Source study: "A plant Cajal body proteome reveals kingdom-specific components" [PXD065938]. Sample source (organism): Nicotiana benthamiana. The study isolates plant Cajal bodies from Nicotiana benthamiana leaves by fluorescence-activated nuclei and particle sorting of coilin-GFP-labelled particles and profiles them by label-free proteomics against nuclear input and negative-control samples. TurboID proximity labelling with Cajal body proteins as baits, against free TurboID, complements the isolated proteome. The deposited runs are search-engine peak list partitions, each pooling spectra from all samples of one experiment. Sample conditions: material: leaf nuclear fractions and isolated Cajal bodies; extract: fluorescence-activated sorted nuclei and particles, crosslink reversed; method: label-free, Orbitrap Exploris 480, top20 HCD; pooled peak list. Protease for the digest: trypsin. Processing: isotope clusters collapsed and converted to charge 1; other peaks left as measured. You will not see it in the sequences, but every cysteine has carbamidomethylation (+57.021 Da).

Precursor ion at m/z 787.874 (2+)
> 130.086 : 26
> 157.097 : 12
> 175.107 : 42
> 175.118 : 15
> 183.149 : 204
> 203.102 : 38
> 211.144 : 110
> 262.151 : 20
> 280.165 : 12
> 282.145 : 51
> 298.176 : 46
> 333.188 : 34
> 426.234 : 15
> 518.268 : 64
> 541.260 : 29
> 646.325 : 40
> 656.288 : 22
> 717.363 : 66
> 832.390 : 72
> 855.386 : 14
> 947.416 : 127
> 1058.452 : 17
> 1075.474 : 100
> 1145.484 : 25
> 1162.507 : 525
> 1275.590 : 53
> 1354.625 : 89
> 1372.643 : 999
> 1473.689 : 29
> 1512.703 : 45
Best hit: TTPISQDDAQGQASR - 99%
Share of listed intensity explained: 97%; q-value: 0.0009
Marked peaks: y13 = 1372.643, y11 = 1162.507, int. PI-CO = 183.149, y9 = 947.416, int. PI = 211.144, y10 = 1075.474, y13-H2O = 1354.625, y8 = 832.390, y7 = 717.363, y5 = 518.268, y12 = 1275.590, b3-H2O = 282.145, int. PIS = 298.176, a2 = 175.107, y6 = 646.325, b2 = 203.102, y3 = 333.188, int. PISQD = 541.260, y14 = 1473.689, y11-NH3 = 1145.484, int. PISQDD = 656.288, y2 = 262.151, y10-NH3 = 1058.452, y1 = 175.118, int. PISQ = 426.234, int. PIS-H2O = 280.165